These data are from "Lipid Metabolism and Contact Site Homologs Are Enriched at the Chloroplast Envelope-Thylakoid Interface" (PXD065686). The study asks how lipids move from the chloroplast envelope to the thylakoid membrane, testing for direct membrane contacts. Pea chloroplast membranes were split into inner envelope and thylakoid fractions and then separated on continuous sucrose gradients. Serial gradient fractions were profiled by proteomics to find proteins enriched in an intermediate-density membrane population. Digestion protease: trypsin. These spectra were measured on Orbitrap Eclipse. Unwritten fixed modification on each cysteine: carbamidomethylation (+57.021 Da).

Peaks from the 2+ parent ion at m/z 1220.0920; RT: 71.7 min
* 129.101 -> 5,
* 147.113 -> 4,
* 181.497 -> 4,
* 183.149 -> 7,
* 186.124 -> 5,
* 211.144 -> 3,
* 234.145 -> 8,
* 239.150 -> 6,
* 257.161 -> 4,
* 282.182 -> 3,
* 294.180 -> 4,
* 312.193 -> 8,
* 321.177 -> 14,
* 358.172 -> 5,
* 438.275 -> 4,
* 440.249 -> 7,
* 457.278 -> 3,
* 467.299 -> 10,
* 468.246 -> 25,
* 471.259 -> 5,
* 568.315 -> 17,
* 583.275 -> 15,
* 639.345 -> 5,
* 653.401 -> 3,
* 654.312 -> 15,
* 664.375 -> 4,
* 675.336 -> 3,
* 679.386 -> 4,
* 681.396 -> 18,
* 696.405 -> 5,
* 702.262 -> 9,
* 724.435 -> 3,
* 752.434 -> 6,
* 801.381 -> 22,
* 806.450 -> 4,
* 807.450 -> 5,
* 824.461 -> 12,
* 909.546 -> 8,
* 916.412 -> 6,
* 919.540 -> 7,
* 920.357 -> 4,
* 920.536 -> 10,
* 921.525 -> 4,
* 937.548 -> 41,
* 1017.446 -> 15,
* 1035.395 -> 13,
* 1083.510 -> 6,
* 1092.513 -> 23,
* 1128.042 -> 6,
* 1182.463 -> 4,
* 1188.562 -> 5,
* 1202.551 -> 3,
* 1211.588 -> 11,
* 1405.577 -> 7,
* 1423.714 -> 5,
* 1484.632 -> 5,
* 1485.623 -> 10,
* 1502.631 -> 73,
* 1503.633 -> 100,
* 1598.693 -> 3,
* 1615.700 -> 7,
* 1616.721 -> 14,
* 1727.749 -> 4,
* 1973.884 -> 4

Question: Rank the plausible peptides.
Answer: GKAPITQQLPGESDTDFADFSSK
Certainty: high, 99%

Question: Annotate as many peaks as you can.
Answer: [(129.101, "y1-H2O"), (147.113, "y1"), (183.149, "int PI-CO"), (186.124, "b2"), (211.144, "int PI"), (234.145, "y2"), (239.150, "b3-H2O"), (257.161, "b3"), (282.182, "int API"), (294.180, "int PIT-H2O"), (312.193, "int PIT"), (321.177, "y3"), (358.172, "int TQQ"), (440.249, "int PITQ"), (467.299, "b5"), (468.246, "y4"), (471.259, "int ITQQ"), (583.275, "y5"), (654.312, "y6"), (679.386, "b7-NH3"), (681.396, "int PITQQL"), (696.405, "b7"), (801.381, "y7"), (806.450, "b8-H2O"), (824.461, "b8"), (916.412, "y8"), (919.540, "b9-H2O"), (937.548, "b9"), (1017.446, "y9"), (1083.510, "y20-NH3++"), (1211.588, "parent-NH3++"), (1405.577, "y13"), (1484.632, "y14-H2O"), (1502.631, "y14"), (1503.633, "y14 isotope"), (1598.693, "y15-NH3"), (1615.700, "y15")]